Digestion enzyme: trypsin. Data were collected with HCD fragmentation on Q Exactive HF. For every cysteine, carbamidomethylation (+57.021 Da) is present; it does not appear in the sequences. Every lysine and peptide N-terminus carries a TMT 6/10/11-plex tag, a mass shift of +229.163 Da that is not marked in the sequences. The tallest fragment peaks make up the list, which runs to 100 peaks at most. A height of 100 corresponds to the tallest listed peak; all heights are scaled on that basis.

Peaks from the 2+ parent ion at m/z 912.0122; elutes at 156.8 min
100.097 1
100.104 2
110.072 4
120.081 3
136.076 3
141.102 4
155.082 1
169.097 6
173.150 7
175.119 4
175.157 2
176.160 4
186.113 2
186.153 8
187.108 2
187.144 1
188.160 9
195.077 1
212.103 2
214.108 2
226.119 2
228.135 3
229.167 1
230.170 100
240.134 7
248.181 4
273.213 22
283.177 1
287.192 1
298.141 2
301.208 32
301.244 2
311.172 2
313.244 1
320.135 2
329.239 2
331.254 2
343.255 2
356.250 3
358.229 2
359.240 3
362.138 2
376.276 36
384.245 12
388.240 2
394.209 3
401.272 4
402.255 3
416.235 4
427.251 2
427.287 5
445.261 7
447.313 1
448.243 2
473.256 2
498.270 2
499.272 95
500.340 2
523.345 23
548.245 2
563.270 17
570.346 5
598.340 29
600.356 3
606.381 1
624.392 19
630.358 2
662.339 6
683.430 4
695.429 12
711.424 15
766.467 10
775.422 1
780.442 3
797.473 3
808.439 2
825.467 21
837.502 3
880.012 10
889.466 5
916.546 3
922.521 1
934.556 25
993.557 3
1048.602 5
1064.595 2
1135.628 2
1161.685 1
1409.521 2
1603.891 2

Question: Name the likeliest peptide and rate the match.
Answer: AM[+15.9949]DVLNPAAATFK
Est. probability: 0.99

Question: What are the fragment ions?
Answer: 230.170 [tag ion], 499.272 [b3-CH4SO], 376.276 [y1], 301.208 [b1], 598.340 [b4-CH4SO], 934.556 [y7], 523.345 [y2], 273.213 [a1], 825.467 [b6-CH4SO], 624.392 [y3], 563.270 [b3], 711.424 [b5-CH4SO], 384.245 [b2-CH4SO], 695.429 [y4], 766.467 [y5], 880.012 [precursor-CH4SO++], 240.134 [int. PAA], 662.339 [b4], 1048.602 [y8], 889.466 [b6], 993.557 [b8-CH4SO], 916.546 [y7-H2O], 837.502 [y6], 120.081 [immonium F], 311.172 [int. PAAA], 362.138 [int. M[+15.9949]DV], 448.243 [b2], 1064.595 [b9-CH4SO], 1135.628 [b10-CH4SO], 1161.685 [y9], 775.422 [b5], 922.521 [b7-CH4SO], 606.381 [y3-H2O]

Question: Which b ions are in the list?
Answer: b1, b2, b3, b4, b5 and b6.

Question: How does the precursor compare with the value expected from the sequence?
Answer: The deviation from the calculated m/z of 912.0105 is +1.9 ppm.